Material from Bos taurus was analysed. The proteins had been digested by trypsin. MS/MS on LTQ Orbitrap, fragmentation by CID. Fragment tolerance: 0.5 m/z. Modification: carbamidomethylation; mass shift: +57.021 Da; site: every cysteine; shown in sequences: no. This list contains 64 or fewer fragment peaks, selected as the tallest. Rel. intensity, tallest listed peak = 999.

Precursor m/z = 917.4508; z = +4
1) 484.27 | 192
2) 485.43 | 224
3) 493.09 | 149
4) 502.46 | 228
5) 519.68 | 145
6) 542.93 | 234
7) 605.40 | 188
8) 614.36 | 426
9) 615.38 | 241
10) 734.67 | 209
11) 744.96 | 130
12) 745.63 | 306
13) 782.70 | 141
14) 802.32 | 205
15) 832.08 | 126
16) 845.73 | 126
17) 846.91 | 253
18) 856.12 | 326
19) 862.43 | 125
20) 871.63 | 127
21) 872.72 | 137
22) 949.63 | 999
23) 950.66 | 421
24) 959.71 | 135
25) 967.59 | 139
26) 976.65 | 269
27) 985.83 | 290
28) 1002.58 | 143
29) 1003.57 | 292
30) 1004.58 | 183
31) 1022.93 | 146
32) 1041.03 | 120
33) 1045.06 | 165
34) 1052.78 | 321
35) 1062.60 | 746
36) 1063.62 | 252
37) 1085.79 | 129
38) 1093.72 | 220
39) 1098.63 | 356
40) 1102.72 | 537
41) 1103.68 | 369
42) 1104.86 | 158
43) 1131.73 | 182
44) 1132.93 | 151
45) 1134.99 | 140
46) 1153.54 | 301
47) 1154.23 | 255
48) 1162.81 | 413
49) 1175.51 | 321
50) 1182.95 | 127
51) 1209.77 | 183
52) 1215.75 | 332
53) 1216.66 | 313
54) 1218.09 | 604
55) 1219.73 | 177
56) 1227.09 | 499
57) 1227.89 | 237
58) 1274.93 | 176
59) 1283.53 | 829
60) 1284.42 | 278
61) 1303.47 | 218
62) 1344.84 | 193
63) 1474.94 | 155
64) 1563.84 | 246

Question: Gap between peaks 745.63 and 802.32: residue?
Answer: Gap 56.69: glycine (G), residue mass 57.02.

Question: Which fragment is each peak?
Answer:
y5: 605.40
y7: 862.43
y8: 949.63
y9: 1062.60
y10: 1175.51
y13: 1563.84
y13^2: 782.70
y17^2: 1041.03
y20^2: 1227.09
y21^2: 1283.53
y21^3: 856.12
b4: 485.43
b5: 614.36
b6: 745.63
b7: 802.32
b9: 1003.57
b9^2: 502.46
b10: 1102.72
b11: 1215.75
b12: 1344.84
b18^2: 1052.78
b20^2: 1182.95
b22^2: 1303.47
y6 or b19^3: 734.67
y8 M+1: 950.66
b9 M+1: 1004.58
y9 M+1: 1063.62
b10 M+1: 1103.68
b11 M+1: 1216.66

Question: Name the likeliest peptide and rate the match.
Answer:
  NRDVEMGNSVIEENEMKKPYQLISQESEIEK: firm

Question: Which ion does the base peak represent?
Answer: m/z 949.63 is labelled y8, which refers to the last 8 residues (SQESEIEK), charge 1+.